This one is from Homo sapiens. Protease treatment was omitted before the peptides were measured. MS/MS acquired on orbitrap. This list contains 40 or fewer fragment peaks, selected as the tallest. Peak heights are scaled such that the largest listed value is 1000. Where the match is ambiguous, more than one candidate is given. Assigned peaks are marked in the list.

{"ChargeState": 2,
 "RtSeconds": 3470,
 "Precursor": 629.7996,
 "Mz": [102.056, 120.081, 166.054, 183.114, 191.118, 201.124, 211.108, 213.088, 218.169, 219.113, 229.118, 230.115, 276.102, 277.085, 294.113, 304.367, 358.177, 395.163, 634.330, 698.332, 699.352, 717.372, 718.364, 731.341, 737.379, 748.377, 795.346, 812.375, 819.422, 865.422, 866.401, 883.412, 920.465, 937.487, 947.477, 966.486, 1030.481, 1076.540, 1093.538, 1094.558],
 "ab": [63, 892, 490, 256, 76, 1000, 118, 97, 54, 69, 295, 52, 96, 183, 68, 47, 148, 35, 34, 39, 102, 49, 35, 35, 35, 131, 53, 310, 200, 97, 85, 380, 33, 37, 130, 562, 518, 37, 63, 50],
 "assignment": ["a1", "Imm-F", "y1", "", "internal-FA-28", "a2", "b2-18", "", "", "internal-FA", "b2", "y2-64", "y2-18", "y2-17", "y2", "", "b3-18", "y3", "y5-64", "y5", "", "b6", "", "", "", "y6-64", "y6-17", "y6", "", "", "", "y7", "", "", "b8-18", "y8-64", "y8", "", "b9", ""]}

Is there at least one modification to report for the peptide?
Yes. Mods: oxidation on M10.

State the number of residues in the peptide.
10 residues in total.

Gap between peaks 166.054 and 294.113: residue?
Gap 128.059: glutamine (Q), residue mass 128.059.

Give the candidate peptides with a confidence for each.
{"EVFANRFTQM[Oxidation]": "99%"}

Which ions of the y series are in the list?
y1, y2, y3, y5, y6, y7 and y8.